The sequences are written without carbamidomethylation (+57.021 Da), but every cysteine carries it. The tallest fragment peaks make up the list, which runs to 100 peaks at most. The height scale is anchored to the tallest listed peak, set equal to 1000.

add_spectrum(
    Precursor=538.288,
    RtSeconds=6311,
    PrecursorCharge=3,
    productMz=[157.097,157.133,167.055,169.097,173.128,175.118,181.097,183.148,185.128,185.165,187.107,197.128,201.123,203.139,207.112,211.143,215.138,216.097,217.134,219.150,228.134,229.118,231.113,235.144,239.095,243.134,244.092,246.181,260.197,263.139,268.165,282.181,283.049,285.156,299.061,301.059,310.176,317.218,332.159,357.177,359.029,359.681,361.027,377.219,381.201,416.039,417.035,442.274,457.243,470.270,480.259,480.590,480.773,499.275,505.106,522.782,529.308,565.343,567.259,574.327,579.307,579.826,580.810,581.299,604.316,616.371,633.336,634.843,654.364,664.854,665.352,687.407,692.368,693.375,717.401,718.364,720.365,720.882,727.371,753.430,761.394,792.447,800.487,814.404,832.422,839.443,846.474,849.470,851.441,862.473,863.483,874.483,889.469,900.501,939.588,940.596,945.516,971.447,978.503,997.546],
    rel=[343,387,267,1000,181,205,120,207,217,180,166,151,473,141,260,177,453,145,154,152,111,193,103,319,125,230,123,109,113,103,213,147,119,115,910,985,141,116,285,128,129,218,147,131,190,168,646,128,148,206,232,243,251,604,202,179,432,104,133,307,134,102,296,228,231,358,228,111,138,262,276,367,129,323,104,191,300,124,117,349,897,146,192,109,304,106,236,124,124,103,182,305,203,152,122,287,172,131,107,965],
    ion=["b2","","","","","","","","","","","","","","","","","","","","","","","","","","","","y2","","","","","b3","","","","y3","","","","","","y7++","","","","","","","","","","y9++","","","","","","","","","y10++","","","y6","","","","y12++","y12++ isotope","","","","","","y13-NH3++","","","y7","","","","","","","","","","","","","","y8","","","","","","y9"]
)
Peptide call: GVQPAYPFHGIEGLK (99%)
Formula: C76H113N19O20
Monoisotopic mass: 1611.8409 Da
Intensity explained: 18%
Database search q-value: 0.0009
Organism: Aquifex aeolicus
Neutral mass: 1611.842 Da
Cleavage: one end was not made by the enzyme
Residues the ladder does not order: G1-V2, P4-A5, G10-E12, L14-K15

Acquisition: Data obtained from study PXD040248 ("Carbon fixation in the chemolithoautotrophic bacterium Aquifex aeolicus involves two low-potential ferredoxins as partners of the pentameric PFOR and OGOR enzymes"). Derived from Aquifex aeolicus. Recorded for this sample: strain: VF5; material: cells; medium: SME mineral medium with thiosulfate under H2/CO2; time: late exponential phase; extract: total protein extract (5% SDS), S-Trap digestion. Digest: trypsin. The instrument was Q Exactive, and the fragmentation method was HCD.